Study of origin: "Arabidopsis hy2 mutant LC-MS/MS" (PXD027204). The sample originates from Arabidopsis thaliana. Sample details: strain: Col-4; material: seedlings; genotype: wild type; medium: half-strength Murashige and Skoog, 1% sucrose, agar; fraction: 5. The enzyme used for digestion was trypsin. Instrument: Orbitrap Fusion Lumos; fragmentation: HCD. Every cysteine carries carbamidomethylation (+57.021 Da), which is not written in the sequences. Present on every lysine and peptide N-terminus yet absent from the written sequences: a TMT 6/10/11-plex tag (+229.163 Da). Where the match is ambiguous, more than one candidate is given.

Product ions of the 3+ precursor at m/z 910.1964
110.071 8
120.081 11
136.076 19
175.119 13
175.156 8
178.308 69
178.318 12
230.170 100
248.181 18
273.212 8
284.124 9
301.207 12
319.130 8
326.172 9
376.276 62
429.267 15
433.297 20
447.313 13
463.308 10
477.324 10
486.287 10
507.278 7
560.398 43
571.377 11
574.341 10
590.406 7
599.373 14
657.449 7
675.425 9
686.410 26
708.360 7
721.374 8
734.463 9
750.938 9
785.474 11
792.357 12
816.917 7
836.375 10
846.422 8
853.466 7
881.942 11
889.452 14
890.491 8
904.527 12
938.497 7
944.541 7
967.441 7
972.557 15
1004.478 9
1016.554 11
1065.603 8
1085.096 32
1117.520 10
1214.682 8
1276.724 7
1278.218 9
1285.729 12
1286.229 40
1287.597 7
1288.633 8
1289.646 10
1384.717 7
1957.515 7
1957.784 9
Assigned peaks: 376.276: y1, 447.313: y2, 560.398: y3, 675.425: y4, 750.938: y9++, 972.557: y14++, 1065.603: y16++, 1214.682: y19++, 301.207: b1, 429.267: b2, 486.287: b3, 599.373: b4, 686.410: b5, 785.474: b6, 1016.554: b9, 1085.096: b17++, 273.212: a1, 571.377: a4, 904.527: precursor-NH3+++, 230.170: whole tag
ID: AQGLSVGSSLVEED(-18.01)KLDLAK, probability 0.60 or AQGLSVGSSLVE(-18.01)EDKLDLAK, probability 0.10 or AQGLSVGSSLVEE(-18.01)DKLDLAK, probability 0.10
Observed mass: 2727.567 Da